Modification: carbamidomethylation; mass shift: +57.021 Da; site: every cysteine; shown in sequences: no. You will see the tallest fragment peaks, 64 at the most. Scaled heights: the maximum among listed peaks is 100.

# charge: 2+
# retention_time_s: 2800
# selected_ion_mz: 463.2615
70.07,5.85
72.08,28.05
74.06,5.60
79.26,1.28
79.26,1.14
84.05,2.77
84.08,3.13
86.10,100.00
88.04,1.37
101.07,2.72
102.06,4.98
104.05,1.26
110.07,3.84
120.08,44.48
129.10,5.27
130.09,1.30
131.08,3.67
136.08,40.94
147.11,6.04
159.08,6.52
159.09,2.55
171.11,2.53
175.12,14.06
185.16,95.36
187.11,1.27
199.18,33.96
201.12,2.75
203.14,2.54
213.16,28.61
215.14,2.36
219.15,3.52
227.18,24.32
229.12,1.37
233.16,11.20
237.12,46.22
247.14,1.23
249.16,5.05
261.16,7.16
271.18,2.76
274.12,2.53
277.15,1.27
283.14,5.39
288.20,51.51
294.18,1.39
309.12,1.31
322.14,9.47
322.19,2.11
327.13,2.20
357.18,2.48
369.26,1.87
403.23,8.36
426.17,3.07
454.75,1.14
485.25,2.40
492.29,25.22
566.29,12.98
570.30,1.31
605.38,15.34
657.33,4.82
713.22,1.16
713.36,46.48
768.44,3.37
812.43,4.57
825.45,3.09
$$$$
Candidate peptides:
1. LVFYDLR [secure]
PTMs: none; Elemental formula: C45H68N10O11; Share of listed intensity explained: 64%; Bonds covered: 6 of 6; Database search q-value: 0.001; From protein: Lysine--tRNA ligase (PSYICH_LOCUS4064, A0A9P0CNK6); Position in protein: 137-143; Stretches of unproven order: none
Peak assignments: 72.08: immonium V | 86.10: immonium L/I | 88.04: immonium D | 120.08: immonium F | 136.08: immonium Y | 175.12: y1 | 185.16: a2 | 201.12: DL-CO internal | 213.16: b2 | 219.15: VF-CO internal | 229.12: DL internal | 247.14: VF internal | 271.18: y2-NH3 | 288.20: y2 | 357.18: y5++ | 403.23: y3 | 426.17: FYD internal | 566.29: y4 | 713.36: y5 | 812.43: y6
Likely co-fragmented peptide: TGYLGFLR, 2+, precursor 463.76. Ions: 159.08: b2 | 322.14: b3 | 492.29: y4 | 605.38: y5 | 768.44: y6

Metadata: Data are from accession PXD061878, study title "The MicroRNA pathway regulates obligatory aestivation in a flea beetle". The biological material was derived from Psylliodes chrysocephalus. Experimental condition: material: whole body, adult females (pool of 4). Digestion enzyme: trypsin. Which instrument and fragmentation? Q Exactive and HCD.